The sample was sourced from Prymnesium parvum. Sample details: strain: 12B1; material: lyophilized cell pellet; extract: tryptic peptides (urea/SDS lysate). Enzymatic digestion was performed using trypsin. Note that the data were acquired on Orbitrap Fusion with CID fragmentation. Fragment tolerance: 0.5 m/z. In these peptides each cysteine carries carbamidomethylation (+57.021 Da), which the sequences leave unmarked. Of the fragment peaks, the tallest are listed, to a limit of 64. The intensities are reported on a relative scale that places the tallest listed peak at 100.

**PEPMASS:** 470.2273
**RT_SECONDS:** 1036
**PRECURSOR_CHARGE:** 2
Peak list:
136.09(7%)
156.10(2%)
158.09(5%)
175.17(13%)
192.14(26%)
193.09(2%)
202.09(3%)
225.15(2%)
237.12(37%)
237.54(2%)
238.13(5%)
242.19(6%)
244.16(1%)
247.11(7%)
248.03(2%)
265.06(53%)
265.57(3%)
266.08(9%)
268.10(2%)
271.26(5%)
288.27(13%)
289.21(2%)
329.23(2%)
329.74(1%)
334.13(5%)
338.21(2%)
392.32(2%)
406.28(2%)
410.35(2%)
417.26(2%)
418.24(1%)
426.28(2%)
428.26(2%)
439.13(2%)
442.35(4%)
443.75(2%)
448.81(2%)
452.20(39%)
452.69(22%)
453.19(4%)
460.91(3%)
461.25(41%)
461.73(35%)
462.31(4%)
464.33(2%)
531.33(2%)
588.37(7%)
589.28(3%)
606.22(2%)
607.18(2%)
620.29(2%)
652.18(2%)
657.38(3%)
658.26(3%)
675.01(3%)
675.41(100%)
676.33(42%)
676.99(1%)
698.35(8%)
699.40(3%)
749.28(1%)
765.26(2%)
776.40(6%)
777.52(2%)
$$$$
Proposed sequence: YTSGNEIR [0.99]
Precursor mass error: -6.1 ppm
Share of listed intensity explained: 59%
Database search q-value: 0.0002
Protein: Folate receptor-like domain-containing protein (AB1Y20_020687, A0AB34JUC2)
Residues: 101-108
Fragment annotation:
158.09 → y1-NH3+
175.17 → y1+
237.12 → a2+
247.11 → b2-H2O+
265.06 → b2+
271.26 → y2-NH3+
288.27 → y2+
334.13 → b3-H2O+
417.26 → y3+
461.25 → precursor-H2O++
531.33 → y4+
588.37 → y5+
589.28 → y5+ 13C
657.38 → y6-H2O+
675.41 → y6+
676.33 → y6+ 13C
776.40 → y7+
777.52 → y7+ 13C